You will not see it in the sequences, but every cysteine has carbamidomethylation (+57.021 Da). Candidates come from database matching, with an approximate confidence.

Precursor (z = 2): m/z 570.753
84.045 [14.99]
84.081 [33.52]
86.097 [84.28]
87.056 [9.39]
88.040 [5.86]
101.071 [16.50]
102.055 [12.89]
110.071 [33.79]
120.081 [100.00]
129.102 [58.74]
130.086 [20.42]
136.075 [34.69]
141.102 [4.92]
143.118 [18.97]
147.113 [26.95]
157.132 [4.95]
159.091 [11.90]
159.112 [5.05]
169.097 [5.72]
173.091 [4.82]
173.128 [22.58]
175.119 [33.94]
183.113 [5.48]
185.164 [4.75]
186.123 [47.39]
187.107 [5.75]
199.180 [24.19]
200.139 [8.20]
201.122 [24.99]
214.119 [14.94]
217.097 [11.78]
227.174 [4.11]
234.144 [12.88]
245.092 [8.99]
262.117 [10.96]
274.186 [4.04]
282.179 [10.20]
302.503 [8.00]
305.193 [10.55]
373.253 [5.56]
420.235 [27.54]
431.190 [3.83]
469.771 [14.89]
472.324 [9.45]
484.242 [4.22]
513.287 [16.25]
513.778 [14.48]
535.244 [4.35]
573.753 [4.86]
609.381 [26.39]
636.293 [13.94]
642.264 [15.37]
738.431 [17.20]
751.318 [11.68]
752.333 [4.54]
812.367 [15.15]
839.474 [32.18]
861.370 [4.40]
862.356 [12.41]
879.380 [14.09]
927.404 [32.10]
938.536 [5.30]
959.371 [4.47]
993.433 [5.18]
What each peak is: 147.113 -> y1 +K, 234.144 -> y2 +S, 535.244 -> y4 +DW, 636.293 -> y5 +T, 751.318 -> y6 +D, 879.380 -> y7 +Q, 993.433 -> y8 +N, 262.117 -> b2 +FN, 129.102 -> y1-H2O, 130.086 -> y1-NH3, 861.370 -> y7-H2O, 862.356 -> y7-NH3, 431.190 -> y7-H2O^2+, 245.092 -> b2-NH3, 84.045 -> imm Q-NH3, 84.081 -> imm K-NH3, 87.056 -> imm N, 88.040 -> imm D, 101.071 -> imm Q, 120.081 -> imm F, 159.091 -> imm W
Match: FNQDTDWSK
Probability: 99%
Modified residues: none | Elemental formula: C50H69N13O18 | Monoisotopic mass: 1139.4884 Da | Matched intensity: 36% | Backbone bonds with an ion: 7 of 8 | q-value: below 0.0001 | Taxon: Nasonia vitripennis | Neutral mass: 1139.491 Da | Residues the ladder does not order: D6-W7
Apparently also in the isolation window: LSVTEHVVVR [z=2] - 175.119 -> y1, 201.122 -> b2, 274.186 -> y2, 373.253 -> y3, 472.324 -> y4, 609.381 -> y5, 839.474 -> y7, 938.536 -> y8

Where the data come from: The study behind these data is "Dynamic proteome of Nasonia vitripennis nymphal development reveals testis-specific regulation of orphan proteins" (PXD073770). Sample source (organism): Nasonia vitripennis. Proteolysis: trypsin. Note that the instrument was Q Exactive HF.